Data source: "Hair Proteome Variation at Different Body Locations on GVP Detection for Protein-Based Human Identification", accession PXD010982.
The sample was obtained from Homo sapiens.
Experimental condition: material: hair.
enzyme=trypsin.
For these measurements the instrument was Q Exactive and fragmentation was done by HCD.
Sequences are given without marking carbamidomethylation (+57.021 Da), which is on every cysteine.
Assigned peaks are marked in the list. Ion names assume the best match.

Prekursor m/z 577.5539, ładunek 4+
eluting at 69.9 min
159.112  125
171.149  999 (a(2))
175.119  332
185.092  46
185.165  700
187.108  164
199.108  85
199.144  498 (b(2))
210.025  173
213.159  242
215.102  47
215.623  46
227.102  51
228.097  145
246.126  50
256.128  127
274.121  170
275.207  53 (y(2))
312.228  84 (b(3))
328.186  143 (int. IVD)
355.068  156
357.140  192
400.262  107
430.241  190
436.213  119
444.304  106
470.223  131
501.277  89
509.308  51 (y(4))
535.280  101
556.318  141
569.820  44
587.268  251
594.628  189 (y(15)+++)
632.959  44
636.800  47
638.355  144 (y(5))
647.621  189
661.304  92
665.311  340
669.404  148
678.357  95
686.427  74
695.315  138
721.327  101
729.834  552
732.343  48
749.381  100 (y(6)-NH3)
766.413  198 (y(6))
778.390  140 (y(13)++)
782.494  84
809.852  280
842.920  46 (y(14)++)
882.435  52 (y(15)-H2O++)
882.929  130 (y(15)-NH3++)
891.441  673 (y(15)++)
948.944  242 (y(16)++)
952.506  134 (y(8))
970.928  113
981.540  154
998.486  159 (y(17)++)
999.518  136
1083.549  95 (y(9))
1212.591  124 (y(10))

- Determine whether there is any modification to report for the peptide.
  No, none.

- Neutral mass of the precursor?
  2306.186 Da, where the mass equals 4 times (m/z − 1.00728).

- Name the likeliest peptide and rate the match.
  {"VVIVDPETNKEMSVQEAYKK": "99%"}